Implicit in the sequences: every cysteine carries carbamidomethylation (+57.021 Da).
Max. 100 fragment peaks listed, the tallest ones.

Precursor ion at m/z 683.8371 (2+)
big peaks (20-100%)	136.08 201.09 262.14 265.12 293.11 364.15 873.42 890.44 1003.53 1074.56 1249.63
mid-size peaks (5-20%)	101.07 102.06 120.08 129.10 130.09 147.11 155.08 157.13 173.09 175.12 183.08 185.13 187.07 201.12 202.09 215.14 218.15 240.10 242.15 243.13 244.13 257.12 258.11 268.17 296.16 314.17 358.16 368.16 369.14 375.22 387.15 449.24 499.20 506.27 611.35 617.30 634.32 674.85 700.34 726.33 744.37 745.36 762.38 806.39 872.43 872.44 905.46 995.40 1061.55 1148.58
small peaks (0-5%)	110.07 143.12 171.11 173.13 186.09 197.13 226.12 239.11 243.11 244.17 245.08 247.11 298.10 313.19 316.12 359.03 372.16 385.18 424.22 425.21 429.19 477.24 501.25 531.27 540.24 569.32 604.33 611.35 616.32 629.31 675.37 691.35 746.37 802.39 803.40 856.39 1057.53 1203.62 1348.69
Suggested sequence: YEAIQQQMLDK
How sure: very strong
Modifications: none; Calculated mass: 1365.6599 Da; Matched intensity: 66%; Bond coverage: 10 of 10; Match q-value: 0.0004; Species: Sordaria macrospora; Residues the ladder does not order: none
Fragment annotation: 101.07 -> immonium Q | 102.06 -> immonium E | 129.10 -> y1-H2O | 130.09 -> y1-NH3 | 136.08 -> immonium Y | 147.11 -> y1 | 157.13 -> internal AI-CO | 173.09 -> internal EA-CO | 183.08 -> internal EA-H2O | 185.13 -> internal AI | 201.09 -> internal EA | 242.15 -> internal IQ | 244.13 -> y2-H2O | 257.12 -> internal QQ | 262.14 -> y2 | 265.12 -> a2 | 293.11 -> b2 | 296.16 -> internal EAI-H2O | 313.19 -> internal AIQ | 314.17 -> internal EAI | 364.15 -> b3 | 375.22 -> y3 | 449.24 -> a4 | 477.24 -> b4 | 501.25 -> internal QQML | 506.27 -> y4 | 616.32 -> y5-H2O | 617.30 -> y5-NH3 | 634.32 -> y5 | 744.37 -> y6-H2O | 745.36 -> y6-NH3 | 762.38 -> y6 | 872.43 -> y7-H2O | 873.42 -> y7-NH3 | 890.44 -> y7 | 1003.53 -> y8 | 1074.56 -> y9 | 1203.62 -> y10

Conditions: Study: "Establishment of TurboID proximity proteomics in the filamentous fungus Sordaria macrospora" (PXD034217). The sample was taken from Sordaria macrospora. Experimental condition: material: mycelium; medium: Sordaria Westergaard's medium with 50 nM biotin and 40 mg/L arginine; time: 4 days growth; treatment: biotin boost 10 µM, 30 min; extract: biotin affinity purification (Strep-Tactin). Proteins were cut into peptides with trypsin. The mass spectrometer was Q Exactive HF. Where isotope peaks gave a fragment's charge, it was converted to its singly charged m/z.